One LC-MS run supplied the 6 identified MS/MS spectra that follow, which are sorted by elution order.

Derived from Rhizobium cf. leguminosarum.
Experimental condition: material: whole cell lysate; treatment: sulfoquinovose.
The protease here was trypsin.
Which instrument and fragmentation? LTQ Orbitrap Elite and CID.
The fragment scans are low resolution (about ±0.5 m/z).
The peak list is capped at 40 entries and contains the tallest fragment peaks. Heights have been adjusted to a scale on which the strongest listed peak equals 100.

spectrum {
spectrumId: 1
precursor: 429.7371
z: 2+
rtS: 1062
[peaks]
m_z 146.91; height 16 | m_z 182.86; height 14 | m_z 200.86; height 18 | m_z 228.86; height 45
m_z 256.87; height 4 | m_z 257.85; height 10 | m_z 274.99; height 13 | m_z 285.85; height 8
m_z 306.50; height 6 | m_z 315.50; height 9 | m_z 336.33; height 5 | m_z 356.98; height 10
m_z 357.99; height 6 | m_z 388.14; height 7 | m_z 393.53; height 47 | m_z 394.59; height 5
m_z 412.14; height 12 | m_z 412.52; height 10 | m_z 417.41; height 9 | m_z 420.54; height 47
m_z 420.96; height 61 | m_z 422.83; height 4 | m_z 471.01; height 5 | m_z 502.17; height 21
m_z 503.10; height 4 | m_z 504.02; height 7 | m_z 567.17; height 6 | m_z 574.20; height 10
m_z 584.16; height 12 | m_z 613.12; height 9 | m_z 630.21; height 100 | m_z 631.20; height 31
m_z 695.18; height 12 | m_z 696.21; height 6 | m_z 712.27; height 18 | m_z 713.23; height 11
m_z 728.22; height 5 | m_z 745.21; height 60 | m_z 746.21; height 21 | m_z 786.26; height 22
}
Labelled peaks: 146.91 [y1 +K]; 274.99 [y2 +Q]; 388.14 [y3 +L]; 502.17 [y4 +N]; 630.21 [y5 +Q]; 315.50 [y5^2]; 745.21 [y6 +D]; 228.86 [b2 +ID]; 356.98 [b3 +Q]; 471.01 [b4 +N]; 584.16 [b5 +L]; 712.27 [b6 +Q]; 613.12 [y5-17]; 728.22 [y6-17]; 567.17 [b5-17]; 695.18 [b6-17]; 200.86 [a2]; 420.96 [prec-18^2]; 503.10 [y4 isotope]; 631.20 [y5 isotope]; 696.21 [b6-17 isotope]; 746.21 [y6 isotope]
Best candidate: IDQNLQK (confidence 99%)
Chemical formula: C36H63N11O13
Backbone bonds with an ion: 6 of 6
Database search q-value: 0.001
Order not fixed by the main ion series: none

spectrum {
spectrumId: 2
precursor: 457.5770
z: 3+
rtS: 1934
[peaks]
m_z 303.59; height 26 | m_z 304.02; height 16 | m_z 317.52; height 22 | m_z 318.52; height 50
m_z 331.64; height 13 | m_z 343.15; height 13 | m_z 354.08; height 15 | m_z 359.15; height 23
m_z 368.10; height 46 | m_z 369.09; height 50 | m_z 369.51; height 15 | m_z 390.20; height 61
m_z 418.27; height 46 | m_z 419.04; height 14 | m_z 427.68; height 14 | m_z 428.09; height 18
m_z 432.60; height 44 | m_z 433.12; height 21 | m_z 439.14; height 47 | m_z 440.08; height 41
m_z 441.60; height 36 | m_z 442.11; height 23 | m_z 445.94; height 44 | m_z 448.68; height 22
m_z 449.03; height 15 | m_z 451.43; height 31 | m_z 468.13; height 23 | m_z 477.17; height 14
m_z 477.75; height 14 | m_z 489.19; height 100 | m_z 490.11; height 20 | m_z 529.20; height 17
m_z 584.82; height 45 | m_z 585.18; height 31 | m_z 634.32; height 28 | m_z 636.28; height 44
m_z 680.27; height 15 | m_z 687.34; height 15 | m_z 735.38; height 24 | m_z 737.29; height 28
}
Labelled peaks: 418.27 [y3 +NER]; 489.19 [y4 +A]; 636.28 [y5 +F]; 737.29 [y6 +T]; 369.09 [y6^2]; 634.32 [b6]; 735.38 [b7 +T]; 368.10 [b7^2]; 441.60 [b8^2 +F]; 477.75 [b9^2 +A]; 359.15 [b7-18^2]; 490.11 [y4 isotope]
Best candidate: ALHQALTFANER (confidence 90%)
Chemical formula: C60H95N19O18
Backbone bonds with an ion: 4 of 11
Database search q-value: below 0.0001
Order not fixed by the main ion series: A1-L6, N10-R12

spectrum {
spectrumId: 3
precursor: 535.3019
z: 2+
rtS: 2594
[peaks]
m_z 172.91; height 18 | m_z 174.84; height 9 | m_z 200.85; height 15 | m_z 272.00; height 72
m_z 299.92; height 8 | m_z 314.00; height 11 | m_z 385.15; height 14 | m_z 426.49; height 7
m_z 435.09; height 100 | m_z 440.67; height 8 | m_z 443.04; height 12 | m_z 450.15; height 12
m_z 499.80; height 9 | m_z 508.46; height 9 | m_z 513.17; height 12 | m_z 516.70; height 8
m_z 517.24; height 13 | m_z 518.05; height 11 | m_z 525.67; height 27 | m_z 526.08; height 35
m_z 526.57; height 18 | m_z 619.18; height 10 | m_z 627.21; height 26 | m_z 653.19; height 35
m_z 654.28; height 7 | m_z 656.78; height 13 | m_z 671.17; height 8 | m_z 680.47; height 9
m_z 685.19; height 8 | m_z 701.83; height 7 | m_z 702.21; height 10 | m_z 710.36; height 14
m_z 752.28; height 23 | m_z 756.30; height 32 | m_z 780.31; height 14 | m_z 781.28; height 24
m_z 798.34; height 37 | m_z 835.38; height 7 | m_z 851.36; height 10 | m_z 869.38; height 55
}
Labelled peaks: 272.00 [y2 +PR]; 385.15 [y3 +I]; 513.17 [y4 +Q]; 627.21 [y5 +N]; 756.30 [y6 +E]; 869.38 [y7 +L]; 435.09 [y7^2]; 200.85 [b2 +SI]; 443.04 [b4 +LE]; 685.19 [b6 +NQ]; 798.34 [b7 +I]; 851.36 [y7-18]; 780.31 [b7-18]; 781.28 [b7-17]; 172.91 [a2]; 314.00 [b3 or y5^2]; 526.08 [prec-18^2]
Best candidate: SILENQIPR (confidence 99%)
Chemical formula: C46H80N14O15
Backbone bonds with an ion: 6 of 8
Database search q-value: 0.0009
Order not fixed by the main ion series: S1-I2, P8-R9

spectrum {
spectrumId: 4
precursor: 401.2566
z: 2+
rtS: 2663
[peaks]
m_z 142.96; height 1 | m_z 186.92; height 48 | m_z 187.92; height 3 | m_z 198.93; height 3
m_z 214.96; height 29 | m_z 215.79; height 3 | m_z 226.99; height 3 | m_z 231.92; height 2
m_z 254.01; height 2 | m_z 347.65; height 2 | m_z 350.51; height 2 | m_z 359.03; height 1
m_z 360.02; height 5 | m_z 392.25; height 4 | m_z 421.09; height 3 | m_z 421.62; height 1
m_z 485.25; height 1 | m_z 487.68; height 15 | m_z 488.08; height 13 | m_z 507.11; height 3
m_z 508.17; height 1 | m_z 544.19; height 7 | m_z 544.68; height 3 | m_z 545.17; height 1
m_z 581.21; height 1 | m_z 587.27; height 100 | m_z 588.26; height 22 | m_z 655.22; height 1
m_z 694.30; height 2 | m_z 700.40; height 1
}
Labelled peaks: 488.08 [y4]; 587.27 [y5 +V]; 350.51 [y6^2 +L]; 214.96 [b2 +TL]; 186.92 [a2]; 392.25 [prec-18^2]; 588.26 [y5 isotope]
Best candidate: TLVEVLK (confidence 95%)
Chemical formula: C37H68N8O11
Backbone bonds with an ion: 3 of 6
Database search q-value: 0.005
Order not fixed by the main ion series: E4-K7

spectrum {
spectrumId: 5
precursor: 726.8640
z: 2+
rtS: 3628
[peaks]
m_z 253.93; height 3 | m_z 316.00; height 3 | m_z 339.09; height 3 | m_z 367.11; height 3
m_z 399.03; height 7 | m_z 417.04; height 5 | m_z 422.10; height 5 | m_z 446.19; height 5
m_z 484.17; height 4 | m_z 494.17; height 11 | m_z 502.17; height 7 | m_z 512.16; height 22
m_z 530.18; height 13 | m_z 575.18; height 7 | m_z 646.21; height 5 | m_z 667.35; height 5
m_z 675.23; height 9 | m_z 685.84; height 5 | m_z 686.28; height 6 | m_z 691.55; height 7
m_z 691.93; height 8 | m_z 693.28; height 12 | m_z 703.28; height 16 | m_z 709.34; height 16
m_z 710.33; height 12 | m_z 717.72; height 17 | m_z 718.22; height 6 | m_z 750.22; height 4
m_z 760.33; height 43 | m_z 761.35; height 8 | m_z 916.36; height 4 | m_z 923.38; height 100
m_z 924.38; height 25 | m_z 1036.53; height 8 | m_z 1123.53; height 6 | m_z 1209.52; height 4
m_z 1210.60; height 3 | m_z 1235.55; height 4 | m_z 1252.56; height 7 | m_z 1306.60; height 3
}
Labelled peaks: 446.19 [y4]; 575.18 [y5 +E]; 646.21 [y6 +A]; 703.28 [y7 +G]; 760.33 [y8 +G]; 923.38 [y9 +Y]; 1036.53 [y10 +I]; 1252.56 [y12 +DT]; 316.00 [b3 +SLD]; 417.04 [b4 +T]; 530.18 [b5 +I]; 693.28 [b6 +Y]; 750.22 [b7 +G]; 1306.60 [b13]; 686.28 [y7-17]; 399.03 [b4-18]; 512.16 [b5-18]; 675.23 [b6-18]; 502.17 [a5]; 717.72 [prec-18^2]; 761.35 [y8 isotope]; 924.38 [y9 isotope]
Best candidate: SLDTIYGGAEDIAK (confidence 99%)
Chemical formula: C63H101N15O24
Backbone bonds with an ion: 10 of 13
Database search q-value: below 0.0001
Order not fixed by the main ion series: S1-L2, D11-A13

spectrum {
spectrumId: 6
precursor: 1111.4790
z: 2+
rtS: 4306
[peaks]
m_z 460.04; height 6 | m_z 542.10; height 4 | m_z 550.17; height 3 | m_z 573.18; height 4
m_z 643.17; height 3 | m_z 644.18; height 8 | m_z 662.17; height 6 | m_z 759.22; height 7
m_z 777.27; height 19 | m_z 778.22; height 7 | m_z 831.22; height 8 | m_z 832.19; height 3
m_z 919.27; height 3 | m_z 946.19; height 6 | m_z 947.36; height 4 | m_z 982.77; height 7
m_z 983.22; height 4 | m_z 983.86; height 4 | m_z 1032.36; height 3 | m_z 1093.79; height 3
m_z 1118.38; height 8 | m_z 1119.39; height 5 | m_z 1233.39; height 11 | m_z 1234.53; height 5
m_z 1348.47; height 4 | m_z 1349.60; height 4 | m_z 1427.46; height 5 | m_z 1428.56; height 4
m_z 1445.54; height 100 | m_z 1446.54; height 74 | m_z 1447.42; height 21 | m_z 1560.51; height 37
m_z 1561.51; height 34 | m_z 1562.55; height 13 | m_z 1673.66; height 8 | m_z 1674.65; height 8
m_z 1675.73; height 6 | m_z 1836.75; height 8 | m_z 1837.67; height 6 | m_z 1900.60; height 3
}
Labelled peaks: 542.10 [y4]; 643.17 [y5 +T]; 831.22 [y7 +ST]; 946.19 [y8 +D]; 1118.38 [y10 +GD]; 1233.39 [y11 +D]; 1348.47 [y12 +D]; 1445.54 [y13 +P]; 1560.51 [y14 +D]; 1673.66 [y15 +L]; 1836.75 [y16 +Y]; 982.77 [y17^2 +Q]; 1032.36 [y18^2 +V]; 662.17 [b6]; 777.27 [b7 +D]; 1900.60 [b18]; 1427.46 [y13-18]; 644.18 [b6-18]; 759.22 [b7-18]; 778.22 [b7 isotope]; 832.19 [y7 isotope]; 947.36 [y8 isotope]; 1119.39 [y10 isotope]; 1234.53 [y11 isotope]; 1349.60 [y12 isotope]; 1446.54 [y13 isotope]; 1561.51 [y14 isotope]; 1674.65 [y15 isotope]; 1837.67 [y16 isotope]
Best candidate: ASVQYLDPDDGDDSTTGYFR (confidence 90%); or ASVQYLDPDDGDDTTSGYFR (confidence 5%)
Chemical formula: C95H136N24O38
Backbone bonds with an ion: 14 of 19
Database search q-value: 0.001
Order not fixed by the main ion series: A1-S2, G11-D12, S14-T15, G17-Y18, F19-R20